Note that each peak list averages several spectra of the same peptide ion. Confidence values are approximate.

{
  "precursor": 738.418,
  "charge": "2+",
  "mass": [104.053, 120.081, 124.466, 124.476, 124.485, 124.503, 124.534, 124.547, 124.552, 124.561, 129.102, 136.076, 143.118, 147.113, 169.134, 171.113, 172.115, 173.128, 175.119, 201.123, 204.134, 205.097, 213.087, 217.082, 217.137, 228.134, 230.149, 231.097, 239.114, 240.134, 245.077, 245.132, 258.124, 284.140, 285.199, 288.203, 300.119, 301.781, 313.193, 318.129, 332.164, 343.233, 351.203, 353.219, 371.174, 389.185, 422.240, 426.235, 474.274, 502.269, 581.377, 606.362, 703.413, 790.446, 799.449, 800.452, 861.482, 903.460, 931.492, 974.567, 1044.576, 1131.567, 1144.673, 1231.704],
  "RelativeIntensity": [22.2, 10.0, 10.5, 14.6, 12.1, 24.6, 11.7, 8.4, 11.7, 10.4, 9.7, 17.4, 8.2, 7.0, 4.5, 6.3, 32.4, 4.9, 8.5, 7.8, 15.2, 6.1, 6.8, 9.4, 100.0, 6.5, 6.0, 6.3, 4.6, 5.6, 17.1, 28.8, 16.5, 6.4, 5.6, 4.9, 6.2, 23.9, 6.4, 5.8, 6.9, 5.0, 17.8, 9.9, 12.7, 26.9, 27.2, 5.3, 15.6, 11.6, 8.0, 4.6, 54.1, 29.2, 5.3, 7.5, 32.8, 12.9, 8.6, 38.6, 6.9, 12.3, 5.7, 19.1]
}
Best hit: MISGILASPGI[Methyl]AFGK (99%)
PTMs: methylation on I11
Elemental formula: C68H114N16O18S
Matched intensity: 59%
Bond coverage: 12 of 14
Order not shown by the fragments: M1-I2, G10-I11
Identified fragments:
104.053 imm(M)
120.081 imm(F)
129.102 y1-H2O
143.118 int GI-CO
147.113 y1
171.113 int GI
173.128 int IS-CO
201.123 int IS
204.134 y2
205.097 int FG
217.137 a2
245.132 b2
332.164 b3
351.203 y3
353.219 int PGI[Methyl]A
371.174 b4-H2O
389.185 b4
422.240 y4
474.274 a5
502.269 b5
606.362 y6
703.413 y7
790.446 y8
861.482 y9
974.567 y10
1144.673 y12
1231.704 y13

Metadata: The sample under study is from Escherichia coli. Spectra were acquired by HCD fragmentation.